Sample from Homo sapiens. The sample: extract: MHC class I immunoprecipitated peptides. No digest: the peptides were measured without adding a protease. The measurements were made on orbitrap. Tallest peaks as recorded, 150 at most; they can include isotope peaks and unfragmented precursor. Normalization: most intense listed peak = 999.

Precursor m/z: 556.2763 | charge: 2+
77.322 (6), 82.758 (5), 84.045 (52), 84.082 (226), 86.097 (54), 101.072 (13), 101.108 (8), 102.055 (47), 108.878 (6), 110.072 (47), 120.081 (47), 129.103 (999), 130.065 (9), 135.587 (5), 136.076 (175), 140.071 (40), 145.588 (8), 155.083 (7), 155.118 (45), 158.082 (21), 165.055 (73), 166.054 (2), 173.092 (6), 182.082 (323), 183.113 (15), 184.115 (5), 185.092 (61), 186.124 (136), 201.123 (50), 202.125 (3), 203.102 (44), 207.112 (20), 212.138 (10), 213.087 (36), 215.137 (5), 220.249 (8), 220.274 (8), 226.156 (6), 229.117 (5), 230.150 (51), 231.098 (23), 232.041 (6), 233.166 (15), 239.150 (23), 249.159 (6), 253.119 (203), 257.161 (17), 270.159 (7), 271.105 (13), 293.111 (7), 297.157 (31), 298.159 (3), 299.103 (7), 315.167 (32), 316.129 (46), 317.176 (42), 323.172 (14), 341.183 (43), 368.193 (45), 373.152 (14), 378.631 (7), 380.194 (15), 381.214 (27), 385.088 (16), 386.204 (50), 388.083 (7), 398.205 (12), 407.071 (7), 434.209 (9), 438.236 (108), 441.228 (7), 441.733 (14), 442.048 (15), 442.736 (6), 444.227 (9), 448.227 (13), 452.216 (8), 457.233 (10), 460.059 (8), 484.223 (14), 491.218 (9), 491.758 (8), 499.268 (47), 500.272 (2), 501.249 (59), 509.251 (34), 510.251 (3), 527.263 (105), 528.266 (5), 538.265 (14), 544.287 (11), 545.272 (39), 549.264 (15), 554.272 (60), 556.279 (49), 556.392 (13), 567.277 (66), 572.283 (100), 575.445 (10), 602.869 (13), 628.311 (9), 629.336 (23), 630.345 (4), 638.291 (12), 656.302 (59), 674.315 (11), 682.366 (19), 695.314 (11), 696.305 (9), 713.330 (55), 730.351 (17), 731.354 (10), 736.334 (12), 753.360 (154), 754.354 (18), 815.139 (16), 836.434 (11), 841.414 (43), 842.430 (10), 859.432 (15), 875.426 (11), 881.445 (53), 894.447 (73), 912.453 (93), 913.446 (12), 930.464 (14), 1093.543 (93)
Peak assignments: Imm-E-H2O (84.05), Imm-K-NH3 (84.08), Imm-K (101.11), a1 (102.06), Imm-Y (136.08), y1 (182.08), a2 (203.10), b2-H2O (213.09), b2 (231.10), y2 (253.12), int GKA (257.16), int EGK-H2O (297.16), int EGK-H2O isotope (298.16), int EGK (315.17), b3-H2O (341.18), int WEG (373.15), y3 (381.21), int EGKA (386.20), y4 (438.24), y7++ (441.23), int KWE (444.23), y8++ (491.76), int KWEG (501.25), b4-H2O (527.26), b4-H2O isotope (528.27), b4 (545.27), y5-H2O (549.26), prec++ (556.28), y5 (567.28), b5-H2O (656.30), b5 (674.32), b6-H2O (713.33), y6-NH3 (736.33), y6 (753.36), b7-H2O (841.41), b7 (859.43), y7 (881.45), b8-H2O (912.45), b8 (930.46)
Possible sequences:
- ETKWEGKAY: 99%
Modified residues: none
Chemical formula: C51H74N12O16
Calculated mass: 1110.5346 Da
Bond coverage: 8 of 8
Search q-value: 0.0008
From protein: UPF0462 protein C4orf33 (C4orf33, Q8N1A6)
Organism: Homo sapiens
Precursor neutral mass: 1110.538 Da